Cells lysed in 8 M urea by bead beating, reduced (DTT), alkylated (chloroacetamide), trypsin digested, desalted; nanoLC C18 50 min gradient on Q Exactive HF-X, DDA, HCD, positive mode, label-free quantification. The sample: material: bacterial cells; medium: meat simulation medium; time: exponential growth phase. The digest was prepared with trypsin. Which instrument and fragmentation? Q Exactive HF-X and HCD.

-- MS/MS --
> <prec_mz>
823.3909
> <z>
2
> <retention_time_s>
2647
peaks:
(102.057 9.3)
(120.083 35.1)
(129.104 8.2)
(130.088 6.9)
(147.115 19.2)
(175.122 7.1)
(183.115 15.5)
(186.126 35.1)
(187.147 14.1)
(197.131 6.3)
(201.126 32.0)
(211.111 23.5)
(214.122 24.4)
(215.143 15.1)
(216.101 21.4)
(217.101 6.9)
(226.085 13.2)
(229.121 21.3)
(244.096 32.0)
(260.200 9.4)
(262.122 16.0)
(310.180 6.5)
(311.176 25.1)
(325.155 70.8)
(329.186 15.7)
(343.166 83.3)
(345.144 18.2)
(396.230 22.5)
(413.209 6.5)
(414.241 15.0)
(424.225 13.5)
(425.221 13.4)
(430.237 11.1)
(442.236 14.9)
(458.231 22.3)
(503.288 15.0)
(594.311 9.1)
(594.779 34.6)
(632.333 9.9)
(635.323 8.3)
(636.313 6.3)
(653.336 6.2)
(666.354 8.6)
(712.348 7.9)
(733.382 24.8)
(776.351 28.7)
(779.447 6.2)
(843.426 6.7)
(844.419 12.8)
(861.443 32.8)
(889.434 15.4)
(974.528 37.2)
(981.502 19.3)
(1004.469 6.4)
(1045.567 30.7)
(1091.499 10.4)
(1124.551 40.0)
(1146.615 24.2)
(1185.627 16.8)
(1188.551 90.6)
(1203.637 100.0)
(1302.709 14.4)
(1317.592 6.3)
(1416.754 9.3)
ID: ITNEPSDLGFM[+15.9949]YSR
Probability: 99%
Precursor error: +13.3 ppm
Share of listed intensity explained: 33%
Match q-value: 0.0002
Residues whose order the peaks leave open: I1-T2, G9-M11, Y12-S13
Interpreted peaks: imm(E) at 102.06, imm(F) at 120.08, y1 at 175.12, a2 at 187.15, b2-H2O at 197.13, b2 at 215.14, b3-H2O at 311.18, b3 at 329.19, int(TNE) at 345.14, int(PSDL) at 413.21, y3 at 425.22, a4 at 430.24, b4 at 458.23, y10++ at 594.78, y6-CH4SO at 712.35, y6 at 776.35, y7 at 889.43, y8 at 1004.47, y9 at 1091.50, y10-CH4SO at 1124.55, y10 at 1188.55, y11 at 1317.59
Likely interfering peptide: EVNVGTAIQTENEIK (2+), giving y1 at 147.12, b2 at 229.12, y2 at 260.20, b3 at 343.17, b4 at 442.24, y4 at 503.29, y5 at 632.33, y6 at 733.38, y7 at 861.44, y8 at 974.53, y9 at 1045.57, y10 at 1146.62, y11 at 1203.64, y12 at 1302.71, y13 at 1416.75